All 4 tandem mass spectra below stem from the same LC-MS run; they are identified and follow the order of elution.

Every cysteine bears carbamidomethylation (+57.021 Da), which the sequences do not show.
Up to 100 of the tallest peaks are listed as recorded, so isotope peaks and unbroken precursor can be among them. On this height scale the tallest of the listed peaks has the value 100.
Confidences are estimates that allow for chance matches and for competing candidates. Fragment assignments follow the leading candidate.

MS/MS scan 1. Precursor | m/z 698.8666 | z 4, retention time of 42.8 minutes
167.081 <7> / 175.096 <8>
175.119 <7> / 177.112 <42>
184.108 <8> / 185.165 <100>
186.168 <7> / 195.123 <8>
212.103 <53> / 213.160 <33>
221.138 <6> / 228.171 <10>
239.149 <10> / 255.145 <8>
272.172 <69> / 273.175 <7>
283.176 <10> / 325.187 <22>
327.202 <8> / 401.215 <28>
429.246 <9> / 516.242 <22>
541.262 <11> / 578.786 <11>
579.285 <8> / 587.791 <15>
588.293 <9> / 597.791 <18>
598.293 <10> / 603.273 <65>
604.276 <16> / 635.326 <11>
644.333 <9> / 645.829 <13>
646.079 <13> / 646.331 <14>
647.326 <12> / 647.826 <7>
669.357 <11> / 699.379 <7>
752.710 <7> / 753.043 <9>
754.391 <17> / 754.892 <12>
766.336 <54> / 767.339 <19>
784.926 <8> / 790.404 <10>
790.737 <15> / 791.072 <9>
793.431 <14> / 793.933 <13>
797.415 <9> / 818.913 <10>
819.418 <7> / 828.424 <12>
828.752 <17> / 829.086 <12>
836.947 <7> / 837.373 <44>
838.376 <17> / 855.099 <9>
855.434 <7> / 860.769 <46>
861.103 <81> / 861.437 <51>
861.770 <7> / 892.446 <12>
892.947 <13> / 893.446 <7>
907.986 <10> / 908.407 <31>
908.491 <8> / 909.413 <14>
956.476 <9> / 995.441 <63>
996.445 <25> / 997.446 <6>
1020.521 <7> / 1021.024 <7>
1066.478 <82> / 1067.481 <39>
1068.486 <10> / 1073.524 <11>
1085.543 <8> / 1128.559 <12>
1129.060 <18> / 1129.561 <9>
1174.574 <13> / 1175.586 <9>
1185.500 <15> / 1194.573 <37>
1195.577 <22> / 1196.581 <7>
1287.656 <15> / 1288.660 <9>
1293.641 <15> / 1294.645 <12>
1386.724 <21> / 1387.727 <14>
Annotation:
- 175.119: y1
- 184.108: internal PN-CO
- 185.165: a2
- 186.168: a2 M+1
- 212.103: internal PN
- 213.160: b2
- 228.171: internal VK
- 255.145: y2-NH3
- 272.172: y2
- 273.175: y2 M+1
- 325.187: internal PNL
- 401.215: y3
- 516.242: y4
- 541.262: internal PNLSE
- 597.791: y11^2+
- 598.293: y11^2+ M+1
- 603.273: y5
- 604.276: y5 M+1
- 645.829: y23^4+
- 646.079: y23^4+ M+1
- 646.331: y23^4+ M+2
- 647.326: y12^2+
- 647.826: y12^2+ M+1
- 669.357: internal PNLSEK
- 752.710: y20^3+
- 753.043: y20^3+ M+1
- 754.391: y14^2+
- 754.892: y14^2+ M+1
- 766.336: y6
- 767.339: y6 M+1
- 790.404: y21^3+
- 790.737: y21^3+ M+1
- 791.072: y21^3+ M+2
- 818.913: y15^2+
- 819.418: y15^2+ M+1
- 828.424: y22^3+
- 828.752: y22^3+ M+1
- 829.086: y22^3+ M+2
- 837.373: y7
- 838.376: y7 M+1
- 860.769: y23^3+
- 861.103: y23^3+ M+1
- 861.437: y23^3+ M+2
- 861.770: y23^3+ M+3
- 892.446: y16^2+
- 892.947: y16^2+ M+1
- 893.446: y16^2+ M+2
- 908.407: y8
- 909.413: y8 M+1
- 956.476: y17^2+
- 995.441: y9
- 996.445: y9 M+1
- 997.446: y9 M+2
- 1020.521: y18^2+
- 1021.024: y18^2+ M+1
- 1066.478: y10
- 1067.481: y10 M+1
- 1068.486: y10 M+2
- 1128.559: y20^2+
- 1129.060: y20^2+ M+1
- 1129.561: y20^2+ M+2
- 1194.573: y11
- 1195.577: y11 M+1
- 1196.581: y11 M+2
- 1293.641: y12
- 1294.645: y12 M+1
- 1386.724: b12
- 1387.727: b12 M+1
Possible peptides:
  IVPNLSEKQFETIVKASAAYSDEPR [99%]
PTMs: none | Formula: C124H198N32O41 | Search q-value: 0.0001

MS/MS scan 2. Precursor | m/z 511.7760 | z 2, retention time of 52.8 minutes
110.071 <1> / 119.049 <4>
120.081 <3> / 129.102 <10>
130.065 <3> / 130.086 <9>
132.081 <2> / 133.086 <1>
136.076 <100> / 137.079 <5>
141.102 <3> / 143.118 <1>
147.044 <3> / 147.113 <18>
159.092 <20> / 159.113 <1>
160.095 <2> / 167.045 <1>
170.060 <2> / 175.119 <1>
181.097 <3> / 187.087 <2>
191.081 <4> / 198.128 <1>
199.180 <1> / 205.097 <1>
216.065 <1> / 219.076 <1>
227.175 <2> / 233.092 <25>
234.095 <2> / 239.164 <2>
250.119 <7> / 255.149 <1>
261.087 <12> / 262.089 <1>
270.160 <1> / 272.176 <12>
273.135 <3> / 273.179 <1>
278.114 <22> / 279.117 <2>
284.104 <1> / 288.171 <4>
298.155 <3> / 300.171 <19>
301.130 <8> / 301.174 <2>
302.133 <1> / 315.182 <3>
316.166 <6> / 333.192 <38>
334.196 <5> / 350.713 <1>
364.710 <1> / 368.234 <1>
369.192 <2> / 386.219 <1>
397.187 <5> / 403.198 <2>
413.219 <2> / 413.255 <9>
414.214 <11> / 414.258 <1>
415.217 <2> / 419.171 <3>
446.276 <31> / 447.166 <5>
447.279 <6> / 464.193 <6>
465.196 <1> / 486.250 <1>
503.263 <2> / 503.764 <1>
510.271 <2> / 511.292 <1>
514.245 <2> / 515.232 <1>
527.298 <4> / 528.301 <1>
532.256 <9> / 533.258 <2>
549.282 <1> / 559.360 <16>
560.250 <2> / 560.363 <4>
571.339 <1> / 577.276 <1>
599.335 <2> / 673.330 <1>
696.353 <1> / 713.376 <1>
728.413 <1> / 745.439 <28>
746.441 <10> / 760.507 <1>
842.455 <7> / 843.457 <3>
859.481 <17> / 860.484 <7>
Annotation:
- 129.102: y1-H2O
- 130.086: y1-NH3
- 136.076: immonium Y
- 137.079: immonium Y M+1
- 147.113: y1
- 159.092: immonium W
- 160.095: immonium W M+1
- 199.180: internal IL-CO
- 227.175: internal IL
- 250.119: a2
- 261.087: b2-NH3
- 262.089: b2-NH3 M+1
- 272.176: internal WI-CO
- 273.135: internal NW-CO
- 273.179: internal WI-CO M+1
- 278.114: b2
- 279.117: b2 M+1
- 300.171: internal WI
- 301.130: internal NW
- 301.174: internal WI M+1
- 302.133: internal NW M+1
- 315.182: y2-H2O
- 316.166: y2-NH3
- 333.192: y2
- 334.196: y2 M+1
- 364.710: y5-NH3^2+
- 413.255: internal WIL
- 414.214: internal NWI
- 414.258: internal WIL M+1
- 415.217: internal NWI M+1
- 446.276: y3
- 447.166: b3-NH3
- 447.279: y3 M+1
- 464.193: b3
- 465.196: b3 M+1
- 503.263: precursor-NH3^2+
- 503.764: precursor-NH3^2+ M+1
- 527.298: internal NWIL
- 528.301: internal NWIL M+1
- 549.282: a4
- 559.360: y4
- 560.250: b4-NH3
- 560.363: y4 M+1
- 577.276: b4
- 599.335: internal WILW
- 673.330: b5-NH3
- 728.413: y5-NH3
- 745.439: y5
- 746.441: y5 M+1
- 842.455: y6-NH3
- 843.457: y6-NH3 M+1
- 859.481: y6
- 860.484: y6 M+1
Possible peptides:
  YNWILWK [99%]
PTMs: none | Formula: C53H71N11O10 | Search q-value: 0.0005

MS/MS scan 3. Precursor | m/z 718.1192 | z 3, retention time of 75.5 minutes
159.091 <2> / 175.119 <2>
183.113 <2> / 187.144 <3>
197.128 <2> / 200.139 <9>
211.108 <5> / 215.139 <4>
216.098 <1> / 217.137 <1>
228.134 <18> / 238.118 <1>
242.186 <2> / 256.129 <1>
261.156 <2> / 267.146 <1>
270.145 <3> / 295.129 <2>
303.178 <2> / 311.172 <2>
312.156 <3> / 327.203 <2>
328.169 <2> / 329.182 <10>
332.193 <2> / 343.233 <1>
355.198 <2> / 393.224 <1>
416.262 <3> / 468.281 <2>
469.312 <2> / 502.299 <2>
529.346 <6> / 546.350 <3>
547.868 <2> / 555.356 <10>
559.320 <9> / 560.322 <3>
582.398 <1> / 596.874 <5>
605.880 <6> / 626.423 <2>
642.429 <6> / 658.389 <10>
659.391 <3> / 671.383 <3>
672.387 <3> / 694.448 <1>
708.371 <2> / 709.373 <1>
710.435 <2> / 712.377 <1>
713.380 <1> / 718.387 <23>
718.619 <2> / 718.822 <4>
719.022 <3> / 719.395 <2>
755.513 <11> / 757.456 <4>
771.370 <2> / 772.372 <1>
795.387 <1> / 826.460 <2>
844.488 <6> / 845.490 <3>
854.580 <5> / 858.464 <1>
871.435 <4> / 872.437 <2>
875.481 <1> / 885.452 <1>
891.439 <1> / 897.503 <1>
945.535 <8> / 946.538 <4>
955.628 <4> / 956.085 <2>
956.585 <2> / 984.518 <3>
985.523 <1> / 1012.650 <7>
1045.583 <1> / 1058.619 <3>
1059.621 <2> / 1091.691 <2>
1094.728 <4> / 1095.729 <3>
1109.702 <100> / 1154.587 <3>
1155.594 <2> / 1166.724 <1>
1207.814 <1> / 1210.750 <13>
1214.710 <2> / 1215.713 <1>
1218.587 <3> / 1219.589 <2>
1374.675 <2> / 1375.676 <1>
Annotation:
- 242.186: b2
- 261.156: y3
- 332.193: y4
- 343.233: b3
- 502.299: y6
- 547.868: b11^2+
- 559.320: y7
- 560.322: y7 M+1
- 626.423: b6
- 658.389: y8
- 659.391: y8 M+1
- 757.456: y9
- 844.488: y10
- 845.490: y10 M+1
- 945.535: y11
- 946.538: y11 M+1
- 956.085: y21^2+
- 956.585: y21^2+ M+1
- 1058.619: y12
- 1059.621: y12 M+1
- 1094.728: b11
- 1095.729: b11 M+1
- 1207.814: b12
- 1214.710: y14
- 1215.713: y14 M+1
Possible peptides:
  IKTLAVKAIGVITSVVGGLAGGK [99%]
PTMs: none | Formula: C98H178N26O27 | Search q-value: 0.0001

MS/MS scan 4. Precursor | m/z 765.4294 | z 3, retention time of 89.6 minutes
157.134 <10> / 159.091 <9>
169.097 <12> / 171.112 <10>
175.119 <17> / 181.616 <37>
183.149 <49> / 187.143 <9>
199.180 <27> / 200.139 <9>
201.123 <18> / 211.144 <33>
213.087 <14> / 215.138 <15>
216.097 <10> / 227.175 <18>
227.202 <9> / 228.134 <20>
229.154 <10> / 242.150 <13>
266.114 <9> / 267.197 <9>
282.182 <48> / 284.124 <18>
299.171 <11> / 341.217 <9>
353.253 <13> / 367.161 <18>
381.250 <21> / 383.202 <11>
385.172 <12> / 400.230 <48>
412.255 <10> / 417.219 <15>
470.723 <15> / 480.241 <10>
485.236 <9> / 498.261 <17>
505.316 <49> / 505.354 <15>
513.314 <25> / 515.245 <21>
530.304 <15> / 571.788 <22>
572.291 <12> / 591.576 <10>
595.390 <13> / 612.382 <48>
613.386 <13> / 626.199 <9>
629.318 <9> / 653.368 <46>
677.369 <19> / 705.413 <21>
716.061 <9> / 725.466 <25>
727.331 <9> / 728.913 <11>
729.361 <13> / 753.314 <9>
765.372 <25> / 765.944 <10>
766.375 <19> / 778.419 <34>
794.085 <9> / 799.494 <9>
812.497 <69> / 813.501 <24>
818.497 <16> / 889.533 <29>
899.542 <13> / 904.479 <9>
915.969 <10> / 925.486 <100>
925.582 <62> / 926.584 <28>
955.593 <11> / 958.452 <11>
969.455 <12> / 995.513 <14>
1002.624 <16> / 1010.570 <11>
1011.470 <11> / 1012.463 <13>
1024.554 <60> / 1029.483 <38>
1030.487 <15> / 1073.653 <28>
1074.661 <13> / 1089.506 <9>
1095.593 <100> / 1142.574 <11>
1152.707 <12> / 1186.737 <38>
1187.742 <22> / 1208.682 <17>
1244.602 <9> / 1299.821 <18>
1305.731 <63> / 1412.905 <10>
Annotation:
- 175.119: y1
- 299.171: internal AIN
- 341.217: internal INI
- 383.202: y3-NH3
- 400.230: y3
- 412.255: internal LAIN
- 513.314: y4
- 612.382: y5
- 613.386: y5 M+1
- 725.466: y6
- 812.497: y7
- 813.501: y7 M+1
- 925.582: y8
- 926.584: y8 M+1
- 958.452: b9
- 1011.470: b10-H2O
- 1012.463: b10-NH3
- 1029.483: b10
- 1030.487: b10 M+1
- 1142.574: b11
- 1152.707: y10
Possible peptides:
  QPDTQSTSLAINILSIVLPQR [99%]
PTMs: none | Formula: C100H172N28O33 | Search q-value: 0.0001

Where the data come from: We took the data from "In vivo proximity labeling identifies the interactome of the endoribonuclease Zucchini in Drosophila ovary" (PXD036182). The sample under study is from Drosophila melanogaster. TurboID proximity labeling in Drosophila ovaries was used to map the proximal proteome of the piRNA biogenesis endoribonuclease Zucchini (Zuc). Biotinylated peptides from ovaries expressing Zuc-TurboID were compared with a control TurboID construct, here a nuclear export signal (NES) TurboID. Sample conditions: material: ovary; genotype: transgenic Zucchini-TurboID; treatment: bait: Zucchini-TurboID; extract: streptavidin-enriched biotinylated peptides. Proteins were cut into peptides with trypsin. The instrument in this experiment was Orbitrap Eclipse; ions were fragmented by HCD.